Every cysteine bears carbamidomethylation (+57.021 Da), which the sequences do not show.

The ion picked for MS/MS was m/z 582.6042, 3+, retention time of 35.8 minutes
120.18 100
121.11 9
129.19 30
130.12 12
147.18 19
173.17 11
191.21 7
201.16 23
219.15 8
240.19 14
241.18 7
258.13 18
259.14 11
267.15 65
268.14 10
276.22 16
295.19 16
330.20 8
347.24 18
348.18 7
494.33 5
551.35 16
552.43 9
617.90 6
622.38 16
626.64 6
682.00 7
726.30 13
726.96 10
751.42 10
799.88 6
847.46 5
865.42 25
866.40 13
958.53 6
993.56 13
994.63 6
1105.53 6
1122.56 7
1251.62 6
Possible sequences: {"FFAEEEKNEAGFAEK": "99%"}
Elemental formula: C79H112N18O27; Monoisotopic mass: 1744.7944 Da; Precursor error: -2.1 ppm; Matched intensity: 74%; Backbone bonds with an ion: 13 of 14; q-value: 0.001; Observed mass: 1744.791 Da; Order not fixed by the main ion series: A3-E4
Fragment annotation: 120.18 = Imm-F, 267.15 = a2, 129.19 = y1-H2O, 865.42 = y8, 147.18 = y1, 347.24 = y3, 258.13 = y2-H2O, 551.35 = y5, 295.19 = b2, 276.22 = y2, 622.38 = y6, 726.30 = y13++, 993.56 = y9, 866.40 = y8 M+1, 751.42 = y7, 330.20 = y3-NH3, 682.00 = y12-H2O++, 1122.56 = y10, 994.63 = y9 M+1, 1105.53 = y10-NH3, 799.88 = y14++, 1251.62 = y11, 494.33 = y4, 847.46 = y8-H2O

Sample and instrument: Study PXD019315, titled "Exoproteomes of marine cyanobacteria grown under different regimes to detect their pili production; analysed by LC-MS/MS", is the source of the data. This sample is of Synechococcus sp. origin. The proteins were cleaved with trypsin. Setup: Orbitrap Fusion, HCD. Fragment tolerance: 0.5 m/z.